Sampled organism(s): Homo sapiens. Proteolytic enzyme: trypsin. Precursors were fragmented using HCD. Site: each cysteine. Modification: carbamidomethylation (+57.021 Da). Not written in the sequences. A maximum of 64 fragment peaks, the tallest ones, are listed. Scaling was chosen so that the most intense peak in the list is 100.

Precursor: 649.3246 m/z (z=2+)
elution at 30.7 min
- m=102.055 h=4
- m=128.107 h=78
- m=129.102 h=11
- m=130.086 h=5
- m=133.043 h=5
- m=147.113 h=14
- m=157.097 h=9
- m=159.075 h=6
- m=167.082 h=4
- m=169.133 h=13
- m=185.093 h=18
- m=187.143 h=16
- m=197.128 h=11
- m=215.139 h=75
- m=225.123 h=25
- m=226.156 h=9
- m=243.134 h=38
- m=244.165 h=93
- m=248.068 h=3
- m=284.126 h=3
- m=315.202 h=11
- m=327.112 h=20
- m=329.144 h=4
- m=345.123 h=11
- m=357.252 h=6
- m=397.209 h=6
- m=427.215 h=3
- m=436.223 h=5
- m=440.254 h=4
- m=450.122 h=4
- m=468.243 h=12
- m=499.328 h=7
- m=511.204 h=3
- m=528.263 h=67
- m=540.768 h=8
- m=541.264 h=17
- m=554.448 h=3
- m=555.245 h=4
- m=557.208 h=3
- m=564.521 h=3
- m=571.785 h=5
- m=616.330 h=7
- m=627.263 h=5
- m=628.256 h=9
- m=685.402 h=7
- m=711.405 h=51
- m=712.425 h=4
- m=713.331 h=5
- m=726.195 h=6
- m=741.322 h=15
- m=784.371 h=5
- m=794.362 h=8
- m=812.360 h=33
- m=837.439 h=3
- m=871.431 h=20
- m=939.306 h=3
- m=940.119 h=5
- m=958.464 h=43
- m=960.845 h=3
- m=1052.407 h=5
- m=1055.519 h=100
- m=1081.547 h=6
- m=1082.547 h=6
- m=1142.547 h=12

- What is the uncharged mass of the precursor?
  1296.635 Da. Working: subtract the proton mass 1.00728 from the m/z, then multiply by 2.

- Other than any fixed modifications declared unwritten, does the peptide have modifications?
  Yes, the peptide is modified: acetylation on the N-terminus.

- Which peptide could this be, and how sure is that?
  [Acetyl]-LSPSCPDALAPK
Reliability: 0.99
Runners-up: nothing close

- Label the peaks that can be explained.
  m/z 1055.52: y10
m/z 244.17: y2
m/z 128.11: a1
m/z 215.14: a2
m/z 528.26: y10^2
m/z 711.41: y7
m/z 958.46: y9
m/z 243.13: b2
m/z 225.12: b2-H2O
m/z 327.11: internal PSC-H2O
m/z 871.43: y8
m/z 185.09: internal SP
m/z 147.11: y1
m/z 468.24: internal PDALA
m/z 1142.55: y11
m/z 345.12: internal PSC
m/z 315.20: y3
m/z 129.10: y1-H2O
m/z 157.10: internal SP-CO
m/z 226.16: y2-H2O
m/z 499.33: y5
m/z 397.21: internal PDAL
m/z 571.79: y11^2
m/z 436.22: y8^2
m/z 130.09: y1-NH3
m/z 133.04: imm(C(cam))
m/z 167.08: internal SP-H2O
m/z 427.22: b4
m/z 284.13: internal PDA
m/z 248.07: internal SC

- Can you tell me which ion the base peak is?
  For m/z 1055.519, the assignment is y10: the last 10 residues (PSCPDALAPK), charge 1+.

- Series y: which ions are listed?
  y1, y2, y3, y5, y7, y8, y9, y10 and y11.

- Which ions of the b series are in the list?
  b2 and b4.

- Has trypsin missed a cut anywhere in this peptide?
  It has none.